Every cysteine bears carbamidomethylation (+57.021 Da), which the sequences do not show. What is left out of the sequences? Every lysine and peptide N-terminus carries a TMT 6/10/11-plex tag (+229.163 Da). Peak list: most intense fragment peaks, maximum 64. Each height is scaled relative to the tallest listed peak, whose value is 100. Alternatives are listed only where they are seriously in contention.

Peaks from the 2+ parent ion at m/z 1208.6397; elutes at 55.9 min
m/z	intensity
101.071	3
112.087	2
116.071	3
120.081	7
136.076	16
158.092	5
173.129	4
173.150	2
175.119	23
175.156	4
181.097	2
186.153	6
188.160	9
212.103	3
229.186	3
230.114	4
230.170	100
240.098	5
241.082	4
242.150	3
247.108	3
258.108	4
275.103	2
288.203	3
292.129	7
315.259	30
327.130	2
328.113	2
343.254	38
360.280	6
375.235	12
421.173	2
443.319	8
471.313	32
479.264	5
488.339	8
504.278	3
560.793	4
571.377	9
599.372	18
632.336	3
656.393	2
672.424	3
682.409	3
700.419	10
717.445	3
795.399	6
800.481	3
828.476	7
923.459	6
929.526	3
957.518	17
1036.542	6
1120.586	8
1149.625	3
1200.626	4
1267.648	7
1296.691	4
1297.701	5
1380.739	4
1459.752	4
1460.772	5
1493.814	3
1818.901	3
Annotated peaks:
y1	175.119
y2	288.203
y3	375.235
y4	504.278
y5	632.336
y6	795.399
y7	923.459
y8	1036.542
y9	1149.625
y10	1296.691
y11	1459.752
b1	343.254
b2	471.313
b3	599.372
b4	700.419
b5	828.476
b6	957.518
b7	1120.586
b8	1267.648
b9	1380.739
b10	1493.814
y1-NH3	158.092
b4-H2O	682.409
a1	315.259
a2	443.319
a3	571.377
a4	672.424
a5	800.481
a6	929.526
int QT-H2O	212.103
int QT	230.114
int QE-H2O	240.098
int IQ	242.150
int QE	258.108
int QY	292.129
int QEY	421.173
imm(Q)	101.071
imm(R-NH3)	112.087
imm(F)	120.081
imm(Y)	136.076
tag ion	230.170
y10 13C	1297.701
Top hit: LQQTQEYFIIQYQESLR [almost certain]
Mods: only the fixed ones | Bonds covered: 16 of 16 | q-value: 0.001 | Neutral mass: 2415.265 Da

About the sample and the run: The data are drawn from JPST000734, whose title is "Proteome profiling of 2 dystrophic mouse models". The origin of the sample is Mus musculus. The sample: strain: C57BL/6 background; material: tibialis anterior muscle; health: mixed: healthy and Duchenne muscular dystrophy models; multiplexed genotypes: wild type, mdx, mdx52 (3 mice each); fraction: IEF fraction 51. Proteins were subjected to digestion with trypsin. Tandem mass spectra were obtained on Q Exactive by means of HCD fragmentation.